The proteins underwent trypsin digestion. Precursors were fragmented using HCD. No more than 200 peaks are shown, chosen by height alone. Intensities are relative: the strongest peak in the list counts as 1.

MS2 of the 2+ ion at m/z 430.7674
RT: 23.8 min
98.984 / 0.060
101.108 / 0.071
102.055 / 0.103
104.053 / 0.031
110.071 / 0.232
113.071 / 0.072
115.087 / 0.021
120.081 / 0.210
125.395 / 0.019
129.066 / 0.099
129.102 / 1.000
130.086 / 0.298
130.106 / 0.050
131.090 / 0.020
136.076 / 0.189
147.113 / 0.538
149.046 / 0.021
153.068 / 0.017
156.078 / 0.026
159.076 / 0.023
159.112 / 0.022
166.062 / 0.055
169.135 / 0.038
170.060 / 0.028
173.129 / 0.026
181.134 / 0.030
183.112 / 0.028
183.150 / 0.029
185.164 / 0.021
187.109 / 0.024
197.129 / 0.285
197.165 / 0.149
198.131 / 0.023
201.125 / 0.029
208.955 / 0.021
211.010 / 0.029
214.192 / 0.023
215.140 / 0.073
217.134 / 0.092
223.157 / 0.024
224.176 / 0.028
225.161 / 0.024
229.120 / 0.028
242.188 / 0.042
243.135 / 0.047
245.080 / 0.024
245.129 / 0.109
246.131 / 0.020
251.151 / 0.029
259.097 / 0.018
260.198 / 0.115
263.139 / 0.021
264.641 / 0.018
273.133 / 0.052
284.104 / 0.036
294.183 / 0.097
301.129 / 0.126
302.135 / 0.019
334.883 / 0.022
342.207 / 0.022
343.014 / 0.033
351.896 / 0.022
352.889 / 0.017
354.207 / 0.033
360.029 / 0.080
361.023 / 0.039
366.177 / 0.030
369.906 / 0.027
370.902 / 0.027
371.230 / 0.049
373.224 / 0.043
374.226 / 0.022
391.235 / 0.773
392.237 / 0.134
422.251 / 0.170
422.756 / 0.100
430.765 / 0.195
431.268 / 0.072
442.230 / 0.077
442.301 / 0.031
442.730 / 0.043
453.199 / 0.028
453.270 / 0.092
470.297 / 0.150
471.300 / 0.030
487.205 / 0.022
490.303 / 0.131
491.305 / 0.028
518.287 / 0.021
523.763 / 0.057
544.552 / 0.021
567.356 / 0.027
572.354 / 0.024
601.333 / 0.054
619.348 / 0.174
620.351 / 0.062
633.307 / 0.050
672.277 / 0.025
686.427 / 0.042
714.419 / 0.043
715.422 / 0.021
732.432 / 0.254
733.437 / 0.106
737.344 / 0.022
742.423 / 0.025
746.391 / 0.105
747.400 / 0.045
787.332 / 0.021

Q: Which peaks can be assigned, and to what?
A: 147.113 -> y1 +K, 294.183 -> y2 +F, 391.235 -> y3 +P, 490.303 -> y4 +V, 619.348 -> y5 +E, 732.432 -> y6 +I, 242.188 -> b2 +KI, 371.230 -> b3 +E, 470.297 -> b4 +V, 567.356 -> b5 +P, 714.419 -> b6 +F, 129.102 -> y1-H2O, 130.086 -> y1-NH3, 373.224 -> y3-H2O, 601.333 -> y5-H2O, 224.176 -> b2-H2O, 225.161 -> b2-NH3, 354.207 -> b3-NH3, 453.270 -> b4-NH3, 101.108 -> a1, 214.192 -> a2, 442.301 -> a4, 686.427 -> a6, 422.251 -> parent-NH3²⁺, 430.765 -> parent²⁺, 169.135 -> int. VP-CO, 197.129 -> int. VP, 201.125 -> int. EV-CO, 215.140 -> int. IE-CO, 217.134 -> int. PF-CO, 229.120 -> int. EV, 243.135 -> int. IE, 245.129 -> int. PF, 102.055 -> E immonium, 120.081 -> F immonium, 130.106 -> y1-H2O iso1, 131.090 -> y1-NH3 iso1, 198.131 -> int. VP iso1, 246.131 -> int. PF iso1, 374.226 -> y3-H2O iso1, 392.237 -> y3 iso1, 422.756 -> parent-NH3²⁺ iso1, 431.268 -> parent²⁺ iso1, 471.300 -> b4 iso1, 491.305 -> y4 iso1, 620.351 -> y5 iso1, 715.422 -> b6 iso1, 733.437 -> y6 iso1

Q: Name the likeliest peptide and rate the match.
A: KIEVPFK
Match confidence: confident, 99%
Other possibilities: nothing close

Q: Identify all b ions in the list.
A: b2, b3, b4, b5 and b6.

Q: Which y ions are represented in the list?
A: y1, y2, y3, y4, y5 and y6.